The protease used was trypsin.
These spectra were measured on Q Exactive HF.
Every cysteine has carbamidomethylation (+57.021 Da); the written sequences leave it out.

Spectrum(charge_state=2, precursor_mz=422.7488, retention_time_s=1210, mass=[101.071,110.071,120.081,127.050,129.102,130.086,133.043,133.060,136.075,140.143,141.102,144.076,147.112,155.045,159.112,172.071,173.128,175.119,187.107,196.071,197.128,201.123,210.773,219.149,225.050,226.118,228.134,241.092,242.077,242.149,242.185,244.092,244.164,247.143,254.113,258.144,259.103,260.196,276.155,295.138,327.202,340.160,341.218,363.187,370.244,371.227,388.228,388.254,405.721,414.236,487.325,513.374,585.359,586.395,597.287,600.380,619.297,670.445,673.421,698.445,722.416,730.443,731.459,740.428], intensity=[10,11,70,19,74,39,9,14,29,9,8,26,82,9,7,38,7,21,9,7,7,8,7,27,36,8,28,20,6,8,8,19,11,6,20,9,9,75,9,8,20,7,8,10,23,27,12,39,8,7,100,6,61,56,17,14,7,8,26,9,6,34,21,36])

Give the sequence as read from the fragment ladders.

Charge 2+ and m/z 422.7488 put the neutral mass of the precursor at 843.483 Da.

Reading the y ions from the C-terminus, with water plus a proton (19.018) as the start:
y1 147.112: +128.094 = K
y2 260.196: +113.084 = L/I
y3 388.254: +128.058 = Q
y4 487.325: +99.071 = V
y5 586.395: +99.070 = V
y6 673.421: +87.026 = S
y7 730.443: +57.022 = G
Difference between MH+ and the last y ion: 114.05 = N

b-ion ladder, read starting at the N-terminus, from a single proton (1.007):
b2 172.071: +171.064 = a gap that could be G + N
b3 259.103: +87.032 = S

With a calculated mass of 843.481 Da, NGSVVQLK is the matched peptide. Telling L from I takes more than these masses.

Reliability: 99%
Fragment matches: 101.07 is Imm-Q, 129.10 is y1-H2O+, 130.09 is y1-NH3+, 144.08 is a2+, 147.11 is y1+, 155.05 is b2-NH3+, 159.11 is internal SV-CO, 172.07 is b2+, 187.11 is internal SV, 228.13 is internal VQ, 241.09 is b3-H2O+, 242.08 is b3-NH3+, 242.15 is internal QL, 242.19 is y2-H2O+, 244.16 is y4++, 259.10 is b3+, 260.20 is y2+, 327.20 is internal VVQ, 340.16 is b4-H2O+, 341.22 is internal VQL, 370.24 is y3-H2O+, 371.23 is y3-NH3+, 388.25 is y3+, 414.24 is precursor-NH3++, 487.33 is y4+, 586.40 is y5+, 673.42 is y6+, 730.44 is y7+